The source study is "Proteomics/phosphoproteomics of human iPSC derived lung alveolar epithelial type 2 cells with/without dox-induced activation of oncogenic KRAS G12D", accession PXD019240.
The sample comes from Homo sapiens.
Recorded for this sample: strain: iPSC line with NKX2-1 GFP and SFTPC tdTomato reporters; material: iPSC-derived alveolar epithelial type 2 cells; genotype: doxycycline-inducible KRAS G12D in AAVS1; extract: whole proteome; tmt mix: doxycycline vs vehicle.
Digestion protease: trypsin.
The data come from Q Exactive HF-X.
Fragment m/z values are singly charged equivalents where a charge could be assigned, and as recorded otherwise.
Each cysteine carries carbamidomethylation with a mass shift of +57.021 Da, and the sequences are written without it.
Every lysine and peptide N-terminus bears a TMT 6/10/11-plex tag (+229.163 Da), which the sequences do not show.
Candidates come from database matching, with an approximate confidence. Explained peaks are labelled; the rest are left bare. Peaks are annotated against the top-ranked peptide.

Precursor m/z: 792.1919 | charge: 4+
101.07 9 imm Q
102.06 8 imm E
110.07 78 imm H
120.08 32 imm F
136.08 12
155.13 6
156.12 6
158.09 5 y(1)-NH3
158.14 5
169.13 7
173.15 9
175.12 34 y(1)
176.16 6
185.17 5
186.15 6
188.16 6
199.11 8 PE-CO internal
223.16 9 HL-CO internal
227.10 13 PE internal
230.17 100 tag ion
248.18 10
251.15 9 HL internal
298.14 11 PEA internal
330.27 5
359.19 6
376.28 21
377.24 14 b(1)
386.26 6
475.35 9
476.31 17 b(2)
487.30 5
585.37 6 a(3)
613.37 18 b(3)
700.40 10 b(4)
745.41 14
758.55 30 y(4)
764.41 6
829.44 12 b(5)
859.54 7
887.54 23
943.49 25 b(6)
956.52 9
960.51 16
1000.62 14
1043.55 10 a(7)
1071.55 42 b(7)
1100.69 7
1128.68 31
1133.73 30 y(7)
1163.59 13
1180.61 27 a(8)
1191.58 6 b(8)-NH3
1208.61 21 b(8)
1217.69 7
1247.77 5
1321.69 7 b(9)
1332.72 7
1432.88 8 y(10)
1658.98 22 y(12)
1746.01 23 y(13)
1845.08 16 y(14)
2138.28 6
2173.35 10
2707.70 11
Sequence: FVHSENQHLVSPEALDFLDKLLR (confidence 99%)
Modified residues: only the fixed ones
Formula: C139[13C]8H231N35[15N]2O40
Calculated monoisotopic mass: 3164.7388 Da
Backbone bonds with an ion: 15 of 22
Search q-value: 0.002
Observed mass: 3164.738 Da